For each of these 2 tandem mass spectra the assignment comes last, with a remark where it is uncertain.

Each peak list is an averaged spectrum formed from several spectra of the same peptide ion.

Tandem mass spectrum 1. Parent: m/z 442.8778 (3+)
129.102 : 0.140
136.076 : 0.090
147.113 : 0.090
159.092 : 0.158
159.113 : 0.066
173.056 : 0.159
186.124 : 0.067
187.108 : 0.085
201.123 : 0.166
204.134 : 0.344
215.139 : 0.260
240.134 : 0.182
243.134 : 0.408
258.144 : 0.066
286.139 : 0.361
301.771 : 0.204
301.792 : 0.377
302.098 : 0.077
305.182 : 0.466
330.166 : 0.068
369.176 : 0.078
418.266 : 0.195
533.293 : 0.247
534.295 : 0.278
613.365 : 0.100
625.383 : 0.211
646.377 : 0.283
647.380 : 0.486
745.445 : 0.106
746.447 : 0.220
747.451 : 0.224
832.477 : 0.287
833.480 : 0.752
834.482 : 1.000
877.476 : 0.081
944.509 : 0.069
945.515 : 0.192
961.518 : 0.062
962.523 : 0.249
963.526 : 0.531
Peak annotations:
147.113  y1
204.134  y2
305.182  y3
418.266  y4
533.293  y5
646.377  y6
745.445  y7
173.056  b2
286.139  b3
129.102  y1-H2O
186.124  y2-H2O
187.108  y2-NH3
201.123  y4-NH3(2+)
258.144  a3
330.166  int DLT
Possible identities:
1. GDLES(ph)VLDLTGK, 0.99
Modified residues: phosphorylation on S5
Molecular formula: C53H92N13O24P

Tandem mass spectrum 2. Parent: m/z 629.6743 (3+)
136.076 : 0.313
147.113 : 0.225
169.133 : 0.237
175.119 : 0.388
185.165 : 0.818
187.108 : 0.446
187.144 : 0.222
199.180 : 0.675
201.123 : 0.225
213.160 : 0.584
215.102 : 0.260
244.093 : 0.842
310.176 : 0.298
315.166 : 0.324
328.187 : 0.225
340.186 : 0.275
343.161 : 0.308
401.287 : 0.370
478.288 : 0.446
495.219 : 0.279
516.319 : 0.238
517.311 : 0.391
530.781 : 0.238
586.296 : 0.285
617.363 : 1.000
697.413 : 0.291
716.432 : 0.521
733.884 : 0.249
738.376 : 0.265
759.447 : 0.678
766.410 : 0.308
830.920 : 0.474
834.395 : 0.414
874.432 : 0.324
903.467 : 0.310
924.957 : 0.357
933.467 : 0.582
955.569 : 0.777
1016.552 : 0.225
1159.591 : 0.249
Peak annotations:
175.119  y1
401.287  y3
516.319  y4
617.363  y5
716.432  y6
1159.591  y10
733.884  y12(2+)
830.920  y14(2+)
586.296  b10(2+)
199.180  a2
Possible identities:
1. LIGHH(cam)IADEQVTDILR, 0.75
2. LIGH(cam)HIADEQVTDILR, 0.15
Too few site-determining ions to place the modification firmly.

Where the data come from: Sample source (organism): Escherichia coli. The fragmentation method was HCD.